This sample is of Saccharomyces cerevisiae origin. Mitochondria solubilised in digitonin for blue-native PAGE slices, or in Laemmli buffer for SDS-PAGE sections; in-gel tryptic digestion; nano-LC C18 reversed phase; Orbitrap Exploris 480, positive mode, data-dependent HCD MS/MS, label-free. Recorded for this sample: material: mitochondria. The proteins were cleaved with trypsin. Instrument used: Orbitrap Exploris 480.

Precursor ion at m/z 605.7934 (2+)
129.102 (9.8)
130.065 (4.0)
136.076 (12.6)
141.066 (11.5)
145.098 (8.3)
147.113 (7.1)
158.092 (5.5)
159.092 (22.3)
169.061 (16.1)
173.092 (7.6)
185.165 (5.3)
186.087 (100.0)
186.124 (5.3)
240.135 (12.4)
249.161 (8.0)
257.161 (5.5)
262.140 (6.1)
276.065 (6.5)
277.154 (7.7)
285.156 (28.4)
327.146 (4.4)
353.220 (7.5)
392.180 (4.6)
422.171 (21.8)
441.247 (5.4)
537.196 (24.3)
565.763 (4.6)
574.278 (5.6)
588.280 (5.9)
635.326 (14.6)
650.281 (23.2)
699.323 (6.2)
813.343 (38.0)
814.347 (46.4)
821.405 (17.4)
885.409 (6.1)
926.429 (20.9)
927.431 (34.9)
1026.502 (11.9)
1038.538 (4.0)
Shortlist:
  ANVLYLDC[Carbamidomethyl]DK: 99%
PTMs: carbamidomethylation on C8
Formula: C52H83N13O18S
Mass error: +1.9 ppm
Share of listed intensity explained: 58%
Backbone bonds with an ion: 8 of 9
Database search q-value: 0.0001
Protein: Mitochondrial escape protein 2 (YME2, P32843)
Precursor neutral mass: 1209.572 Da
Ions assigned: {"y1-H2O": 129.10, "immonium Y": 136.08, "y1": 147.11, "a2": 158.09, "b2-NH3": 169.06, "b2": 186.09, "internal LY-CO": 249.16, "a3": 257.16, "y2": 262.14, "internal DC[Carbamidomethyl]": 276.07, "internal LY": 277.15, "b3": 285.16, "internal YLD": 392.18, "y3": 422.17, "y4": 537.20, "y5": 650.28, "y6": 813.34, "y7": 926.43}